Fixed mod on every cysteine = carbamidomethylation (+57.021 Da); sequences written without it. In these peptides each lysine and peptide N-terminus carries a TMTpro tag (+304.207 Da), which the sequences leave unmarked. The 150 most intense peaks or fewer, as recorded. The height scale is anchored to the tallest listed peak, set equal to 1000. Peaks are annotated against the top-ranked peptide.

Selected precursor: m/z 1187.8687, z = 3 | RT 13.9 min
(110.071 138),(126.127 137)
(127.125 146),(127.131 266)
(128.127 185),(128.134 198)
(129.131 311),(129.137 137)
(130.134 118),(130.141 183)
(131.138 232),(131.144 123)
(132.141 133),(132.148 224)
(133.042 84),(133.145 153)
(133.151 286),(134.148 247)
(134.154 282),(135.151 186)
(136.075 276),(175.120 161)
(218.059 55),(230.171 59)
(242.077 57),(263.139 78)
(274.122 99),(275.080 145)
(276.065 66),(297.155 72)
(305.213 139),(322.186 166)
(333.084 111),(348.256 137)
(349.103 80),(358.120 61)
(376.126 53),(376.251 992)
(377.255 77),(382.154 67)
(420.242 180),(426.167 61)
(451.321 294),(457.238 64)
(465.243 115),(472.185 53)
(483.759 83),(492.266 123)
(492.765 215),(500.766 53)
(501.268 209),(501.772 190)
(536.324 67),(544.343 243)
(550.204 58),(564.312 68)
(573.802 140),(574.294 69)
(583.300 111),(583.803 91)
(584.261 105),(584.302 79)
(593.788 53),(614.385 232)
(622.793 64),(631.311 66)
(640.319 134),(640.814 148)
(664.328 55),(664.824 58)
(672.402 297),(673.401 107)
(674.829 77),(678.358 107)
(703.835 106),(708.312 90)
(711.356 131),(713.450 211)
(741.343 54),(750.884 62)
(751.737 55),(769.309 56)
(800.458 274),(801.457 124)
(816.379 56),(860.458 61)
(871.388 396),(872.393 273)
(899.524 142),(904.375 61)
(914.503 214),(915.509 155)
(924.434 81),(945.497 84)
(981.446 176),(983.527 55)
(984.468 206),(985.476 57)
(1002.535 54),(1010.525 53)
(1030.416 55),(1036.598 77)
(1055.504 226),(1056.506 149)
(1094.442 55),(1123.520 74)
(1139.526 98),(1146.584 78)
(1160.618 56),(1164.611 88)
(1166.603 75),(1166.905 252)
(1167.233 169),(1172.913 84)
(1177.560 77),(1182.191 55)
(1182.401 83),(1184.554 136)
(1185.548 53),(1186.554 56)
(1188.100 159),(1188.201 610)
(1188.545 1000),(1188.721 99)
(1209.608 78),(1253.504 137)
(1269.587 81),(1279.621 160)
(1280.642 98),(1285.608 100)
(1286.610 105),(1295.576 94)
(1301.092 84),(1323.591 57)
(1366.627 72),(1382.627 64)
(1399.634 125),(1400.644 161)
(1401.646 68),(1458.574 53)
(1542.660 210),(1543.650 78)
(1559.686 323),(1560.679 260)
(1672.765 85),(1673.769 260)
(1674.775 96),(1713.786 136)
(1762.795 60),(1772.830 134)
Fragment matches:
175.12	y1 +R
322.19	y2 +F
583.30	y4 +NF
711.36	y5 +Q
871.39	y6 +C
984.47	y7 +L
1055.50	y8 +A
1184.55	y9 +E
1285.61	y10 +T
1399.63	y11 +N
1559.69	y12 +C
1672.77	y13 +I
376.25	b1 +A
544.34	b3 +PA
672.40	b4 +Q
800.46	b5 +Q
914.50	b6 +N
1164.61	b8 +SY
1279.62	b9 +D
584.26	y9-NH3++
1382.63	y11-NH3
1542.66	y12-NH3
983.53	b7-H2O
1146.58	b8-H2O
348.26	a1
1182.19	prec-NH3+++
218.06	internal CG
263.14	internal YV
274.12	internal IC
275.08	internal CN
276.07	internal DC
297.16	internal PAQ
333.08	internal DCG
349.10	internal CGM
358.12	internal CNT-H2O
376.13	internal CNT
133.04	imm(C(cam))
136.08	imm(Y)
305.21	cleaved tag
126.13	reporter
127.13	reporter
127.13	reporter
128.13	reporter
128.13	reporter
129.13	reporter
129.14	reporter
130.13	reporter
130.14	reporter
131.14	reporter
131.14	reporter
132.14	reporter
132.15	reporter
133.15	reporter
133.15	reporter
134.15	reporter
134.15	reporter
135.15	reporter
377.26	b1 iso1
584.30	y4 iso1
673.40	b4 iso1
801.46	b5 iso1
872.39	y6 iso1
915.51	b6 iso1
985.48	y7 iso1
1056.51	y8 iso1
1185.55	y9 iso1
1186.55	y9 iso2
1286.61	y10 iso1
1400.64	y11 iso1
1401.65	y11 iso2
1560.68	y12 iso1
Plausible peptides:
#1 APAQQNSYDCGMYVICNTEALCQNFFR (prob. 99%)
Calculated monoisotopic mass: 3560.5906 Da
Matched intensity: 56%
Protein: Sentrin-specific protease 8 (SENP8, Q96LD8)
Protein positions: 154-180
Species: Homo sapiens

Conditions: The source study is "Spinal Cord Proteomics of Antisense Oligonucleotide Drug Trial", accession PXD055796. Taxon: Homo sapiens. Recorded for this sample: run type: fraction series; material: spinal cord tissue; extract: high-pH reversed-phase peptide fraction; fraction: 86. Cleaved with trypsin. Instrument: Orbitrap Astral, HCD.